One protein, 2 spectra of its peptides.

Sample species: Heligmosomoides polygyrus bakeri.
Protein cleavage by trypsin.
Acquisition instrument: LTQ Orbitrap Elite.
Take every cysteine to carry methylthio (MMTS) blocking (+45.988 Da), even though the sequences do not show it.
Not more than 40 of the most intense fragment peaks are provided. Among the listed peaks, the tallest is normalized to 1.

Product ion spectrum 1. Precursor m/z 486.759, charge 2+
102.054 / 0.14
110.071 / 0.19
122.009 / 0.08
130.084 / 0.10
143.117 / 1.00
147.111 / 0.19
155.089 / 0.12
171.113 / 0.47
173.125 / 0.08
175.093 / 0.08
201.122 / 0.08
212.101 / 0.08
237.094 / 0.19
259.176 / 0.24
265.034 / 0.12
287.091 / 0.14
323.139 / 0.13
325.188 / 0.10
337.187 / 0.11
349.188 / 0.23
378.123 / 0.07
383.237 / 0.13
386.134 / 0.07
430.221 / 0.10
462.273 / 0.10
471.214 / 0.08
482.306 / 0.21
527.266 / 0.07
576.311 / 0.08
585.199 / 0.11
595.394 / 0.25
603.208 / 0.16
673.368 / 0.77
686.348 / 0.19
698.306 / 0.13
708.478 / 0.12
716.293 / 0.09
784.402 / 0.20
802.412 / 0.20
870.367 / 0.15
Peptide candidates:
1) CDIIVHVK (fairly confident, 90%)
Matched peaks: 110.071 -> imm H, 122.009 -> a1, 130.084 -> y1-NH3, 147.111 -> y1, 265.034 -> b2, 383.237 -> y3, 482.306 -> y4, 595.394 -> y5, 708.478 -> y6

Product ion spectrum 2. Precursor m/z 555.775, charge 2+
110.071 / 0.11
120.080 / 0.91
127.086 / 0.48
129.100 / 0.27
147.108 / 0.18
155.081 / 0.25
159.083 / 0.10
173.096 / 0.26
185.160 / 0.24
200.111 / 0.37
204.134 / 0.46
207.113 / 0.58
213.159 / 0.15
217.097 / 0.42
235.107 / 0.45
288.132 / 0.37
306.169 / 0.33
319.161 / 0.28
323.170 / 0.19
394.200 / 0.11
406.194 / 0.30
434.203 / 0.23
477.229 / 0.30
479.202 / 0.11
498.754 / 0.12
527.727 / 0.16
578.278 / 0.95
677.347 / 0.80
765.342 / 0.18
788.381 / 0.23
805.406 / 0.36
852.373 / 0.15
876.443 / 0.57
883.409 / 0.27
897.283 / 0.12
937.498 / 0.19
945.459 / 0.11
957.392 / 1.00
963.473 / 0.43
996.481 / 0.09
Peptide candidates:
1) FSAQVTASN(+0.98)GK (confident, 99%)
Matched peaks: 120.080 -> imm F, 204.134 -> y2, 207.113 -> a2, 217.097 -> b2-H2O, 235.107 -> b2, 288.132 -> b3-H2O, 319.161 -> y3, 394.200 -> y8-H2O(2+), 406.194 -> y4, 434.203 -> b4, 477.229 -> y5, 578.278 -> y6, 677.347 -> y7, 788.381 -> y8-NH3, 805.406 -> y8, 876.443 -> y9, 945.459 -> y10-H2O, 963.473 -> y10

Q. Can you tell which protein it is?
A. Cystatin domain-containing protein (HPBE_LOCUS12496, A0A183FVV0).

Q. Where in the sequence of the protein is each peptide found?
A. CDIIVHVK (17-24), FSAQVTASNGK (31-41).

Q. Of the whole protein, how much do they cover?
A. 16% of the sequence (19 out of 122 residues).